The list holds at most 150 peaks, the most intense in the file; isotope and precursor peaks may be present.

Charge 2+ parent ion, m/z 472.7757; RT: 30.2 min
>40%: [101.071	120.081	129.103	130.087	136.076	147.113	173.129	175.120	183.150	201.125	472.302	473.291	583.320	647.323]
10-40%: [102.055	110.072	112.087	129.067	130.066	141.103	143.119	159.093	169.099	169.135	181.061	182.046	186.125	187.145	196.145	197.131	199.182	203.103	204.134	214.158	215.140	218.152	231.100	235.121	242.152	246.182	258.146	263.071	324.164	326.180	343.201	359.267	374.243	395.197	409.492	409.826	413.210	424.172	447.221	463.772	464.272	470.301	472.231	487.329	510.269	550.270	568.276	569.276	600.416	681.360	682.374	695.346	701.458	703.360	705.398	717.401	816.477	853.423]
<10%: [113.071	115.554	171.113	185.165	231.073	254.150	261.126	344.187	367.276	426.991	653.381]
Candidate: QDTLQLVK (99%)
Modified residues: none | Formula: C41H73N11O14 | Calculated mass: 943.5338 Da | Error: +3.2 ppm | Explained intensity: 29% | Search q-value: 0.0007 | Protein match: tRNA-dihydrouridine(20) synthase [NAD(P)+] (SMM1, P53720) | Position in protein: 168-175 | Measured neutral mass: 943.537 Da | Stretches of unproven order: none
Fragment annotation: 101.071 -> a1 | 129.103 -> y1-H2O | 130.087 -> y1-NH3 | 147.113 -> y1 | 246.182 -> y2 | 343.201 -> TLQ internal | 359.267 -> y3 | 463.772 -> parent-H2O++ | 464.272 -> parent-H2O++ 13C | 470.301 -> y4-NH3 | 487.329 -> y4 | 568.276 -> b5-H2O | 569.276 -> b5-H2O 13C | 600.416 -> y5 | 681.360 -> b6-H2O | 701.458 -> y6 | 816.477 -> y7

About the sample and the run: Species: Saccharomyces cerevisiae. Experimental condition: material: mitochondria; genotype: fmp40 deletion; method: Orbitrap Exploris 480, DDA positive mode. The digest was prepared with trypsin. MS/MS fragmentation: HCD.